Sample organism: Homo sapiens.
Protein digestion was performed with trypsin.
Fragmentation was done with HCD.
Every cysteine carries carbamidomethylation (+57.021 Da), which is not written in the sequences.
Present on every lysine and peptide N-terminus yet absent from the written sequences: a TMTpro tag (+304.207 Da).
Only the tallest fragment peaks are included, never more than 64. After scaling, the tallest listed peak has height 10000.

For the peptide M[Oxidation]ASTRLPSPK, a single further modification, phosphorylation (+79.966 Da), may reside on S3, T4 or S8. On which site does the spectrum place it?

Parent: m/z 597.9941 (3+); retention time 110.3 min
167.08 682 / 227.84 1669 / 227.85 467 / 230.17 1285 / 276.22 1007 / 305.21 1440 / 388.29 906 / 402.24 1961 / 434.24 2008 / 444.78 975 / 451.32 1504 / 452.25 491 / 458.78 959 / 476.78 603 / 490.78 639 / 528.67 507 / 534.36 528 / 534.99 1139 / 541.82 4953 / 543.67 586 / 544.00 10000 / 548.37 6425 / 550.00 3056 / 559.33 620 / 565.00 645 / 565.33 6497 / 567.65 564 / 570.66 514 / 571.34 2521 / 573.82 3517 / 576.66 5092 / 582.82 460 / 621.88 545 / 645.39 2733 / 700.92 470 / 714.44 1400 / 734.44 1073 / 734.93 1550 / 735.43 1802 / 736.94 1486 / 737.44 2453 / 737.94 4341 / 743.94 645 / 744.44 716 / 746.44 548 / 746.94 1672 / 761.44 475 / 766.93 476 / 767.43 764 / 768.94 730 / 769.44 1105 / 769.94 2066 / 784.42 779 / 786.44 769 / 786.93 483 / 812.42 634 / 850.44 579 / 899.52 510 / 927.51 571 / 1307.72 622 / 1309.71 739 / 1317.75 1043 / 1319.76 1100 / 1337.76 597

Evidence: b5++ at 434.24, b6++ at 490.78 and y4 at 812.42. Fits S8. Does not fit T4. With the modification on S8 there is a fit to b5++ at 434.24, b6++ at 490.78 and y4 at 812.42; with it on S3 there is not. The modified site is S8, giving M[Oxidation]ASTRLPS[Phospho]PK.

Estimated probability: 99%
Peak labels: 305.21 = cleaved tag, 434.24 = b5++, 451.32 = y1, 452.25 = b1, 490.78 = b6++, 548.37 = y2, 565.33 = precursor-H3PO4+++, 573.82 = b8-H3PO4++, 576.66 = precursor-CH4SO+++, 582.82 = y7-H2O++, 621.88 = y9-H3PO4++, 714.44 = y4-H3PO4, 812.42 = y4, 850.44 = b5-NH3